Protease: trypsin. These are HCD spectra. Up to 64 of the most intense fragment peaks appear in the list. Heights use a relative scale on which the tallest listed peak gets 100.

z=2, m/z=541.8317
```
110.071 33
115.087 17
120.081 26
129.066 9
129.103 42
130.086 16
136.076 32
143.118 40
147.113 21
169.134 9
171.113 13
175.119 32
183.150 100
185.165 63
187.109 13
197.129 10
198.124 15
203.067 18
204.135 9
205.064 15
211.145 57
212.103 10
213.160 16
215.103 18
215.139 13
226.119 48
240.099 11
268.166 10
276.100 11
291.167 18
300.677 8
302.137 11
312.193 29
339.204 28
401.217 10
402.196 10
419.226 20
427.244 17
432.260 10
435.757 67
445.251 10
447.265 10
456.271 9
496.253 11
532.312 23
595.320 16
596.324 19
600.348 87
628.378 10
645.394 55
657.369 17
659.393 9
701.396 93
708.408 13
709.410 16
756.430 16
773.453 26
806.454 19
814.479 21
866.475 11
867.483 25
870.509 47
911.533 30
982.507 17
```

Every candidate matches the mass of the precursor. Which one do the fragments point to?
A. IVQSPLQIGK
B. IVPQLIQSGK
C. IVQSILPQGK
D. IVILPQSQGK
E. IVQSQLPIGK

B, that is, IVPQLIQSGK.

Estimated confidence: 99%
Explained peaks: {"129.103": "y1-H2O", "130.086": "y1-NH3", "147.113": "y1", "185.165": "a2", "187.109": "y2-NH3", "204.135": "y2", "213.160": "b2", "291.167": "y3", "339.204": "PQL internal", "401.217": "y4-H2O", "402.196": "y4-NH3", "419.226": "y4", "427.244": "y8-NH3²⁺", "435.757": "y8²⁺", "532.312": "y5", "645.394": "y6", "756.430": "y7-NH3", "773.453": "y7", "870.509": "y8"}